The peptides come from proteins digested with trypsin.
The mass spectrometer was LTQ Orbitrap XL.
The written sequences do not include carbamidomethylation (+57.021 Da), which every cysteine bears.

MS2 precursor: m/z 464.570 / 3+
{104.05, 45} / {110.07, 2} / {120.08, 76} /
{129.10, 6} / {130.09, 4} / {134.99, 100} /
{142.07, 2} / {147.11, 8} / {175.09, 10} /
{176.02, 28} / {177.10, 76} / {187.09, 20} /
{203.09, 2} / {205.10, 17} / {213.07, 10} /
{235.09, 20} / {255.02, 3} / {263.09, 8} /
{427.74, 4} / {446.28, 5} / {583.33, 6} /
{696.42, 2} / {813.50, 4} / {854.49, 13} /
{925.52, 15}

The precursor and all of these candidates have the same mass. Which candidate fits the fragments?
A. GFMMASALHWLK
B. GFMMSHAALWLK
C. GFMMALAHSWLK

Selected: A, GFMMASALHWLK.

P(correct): 99%
Peaks accounted for: y1+ = 147.11 | y3+ = 446.28 | y4+ = 583.33 | y5+ = 696.42 | y7+ = 854.49 | y7++ = 427.74 | y8+ = 925.52 | b2+ = 205.10 | y1-H2O+ = 129.10 | y1-NH3+ = 130.09 | a2+ = 177.10 | int MA-CO = 175.09 | int MA = 203.09 | int MM-CO = 235.09 | int MM = 263.09 | immonium M = 104.05 | immonium H = 110.07 | immonium F = 120.08